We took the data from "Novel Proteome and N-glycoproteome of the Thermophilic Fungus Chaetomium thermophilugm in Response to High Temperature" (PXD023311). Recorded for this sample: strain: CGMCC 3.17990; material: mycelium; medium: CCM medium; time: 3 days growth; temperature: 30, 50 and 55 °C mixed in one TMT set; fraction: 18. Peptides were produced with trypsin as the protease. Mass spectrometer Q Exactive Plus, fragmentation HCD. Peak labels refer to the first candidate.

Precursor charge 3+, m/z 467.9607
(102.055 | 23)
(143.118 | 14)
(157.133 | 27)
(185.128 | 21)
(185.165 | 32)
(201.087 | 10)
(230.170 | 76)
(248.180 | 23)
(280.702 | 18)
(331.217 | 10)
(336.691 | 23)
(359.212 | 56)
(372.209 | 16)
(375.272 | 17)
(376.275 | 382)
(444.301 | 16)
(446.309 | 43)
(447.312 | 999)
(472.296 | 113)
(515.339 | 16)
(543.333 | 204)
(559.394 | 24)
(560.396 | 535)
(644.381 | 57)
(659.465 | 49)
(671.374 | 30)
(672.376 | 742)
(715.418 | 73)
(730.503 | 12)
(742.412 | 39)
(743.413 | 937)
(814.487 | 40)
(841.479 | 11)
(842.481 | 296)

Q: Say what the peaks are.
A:
- 376.275: y1+ +K[TMT6plex]
- 447.312: y2+ +A
- 560.396: y3+ +I
- 280.702: y3++
- 659.465: y4+ +V
- 730.503: y5+ +A
- 359.212: b1+ +[TMT6plex]-E
- 472.296: b2+ +L
- 543.333: b3+ +A
- 672.376: b4+ +E
- 743.413: b5+ +A
- 842.481: b6+ +V
- 331.217: a1+
- 444.301: a2+
- 515.339: a3+
- 644.381: a4+
- 715.418: a5+
- 814.487: a6+
- 157.133: LA-CO internal
- 185.128: LA internal
- 201.087: AE internal
- 102.055: immonium E
- 230.170: tag ion

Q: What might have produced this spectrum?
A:
1. [TMT6plex]-ELAEAVIAK[TMT6plex] - 0.99

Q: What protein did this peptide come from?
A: ATP synthase subunit 4 (CTHT_0003360, G0RZL3, Chaetomium thermophilum), residues 207 to 215.

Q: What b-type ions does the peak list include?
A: b1, b2, b3, b4, b5 and b6.